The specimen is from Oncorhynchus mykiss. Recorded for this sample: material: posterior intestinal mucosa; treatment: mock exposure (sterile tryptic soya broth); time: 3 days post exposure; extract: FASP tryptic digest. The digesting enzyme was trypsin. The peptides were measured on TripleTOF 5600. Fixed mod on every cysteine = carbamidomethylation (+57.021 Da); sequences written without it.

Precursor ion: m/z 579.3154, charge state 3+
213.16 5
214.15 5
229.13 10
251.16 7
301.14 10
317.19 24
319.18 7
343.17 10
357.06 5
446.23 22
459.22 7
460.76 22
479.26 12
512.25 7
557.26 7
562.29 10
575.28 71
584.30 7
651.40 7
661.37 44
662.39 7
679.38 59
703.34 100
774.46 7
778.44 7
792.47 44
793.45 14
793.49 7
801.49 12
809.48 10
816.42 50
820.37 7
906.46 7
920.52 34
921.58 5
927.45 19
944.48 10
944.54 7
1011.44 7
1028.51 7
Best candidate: LEHVTVIQLQEEAAR
Chance of being right: 99%
Alternative assignments: none found
Mods: none | Chemical formula: C75H126N22O25 | Calculated mass: 1734.9264 Da | Precursor mass error: -1.2 ppm | Matched intensity: 78% | Bond coverage: 8 of 14 | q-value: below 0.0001 | Observed mass: 1734.924 Da | Residues whose order the peaks leave open: L1-V4, T5-V6, A13-R15
Assigned peaks: 703.34: y6 | 575.28: y5 | 679.38: b6 | 816.42: y7 | 792.47: b7 | 661.37: b6-H2O | 920.52: b8 | 317.19: y3 | 446.23: y4 | 460.76: b8++ | 927.45: y8-NH3 | 479.26: b4 | 944.48: y8 | 562.29: b5-H2O | 343.17: y6-H2O++ | 229.13: y2-NH3 | 557.26: y5-H2O | 774.46: b7-H2O | 213.16: internal-VI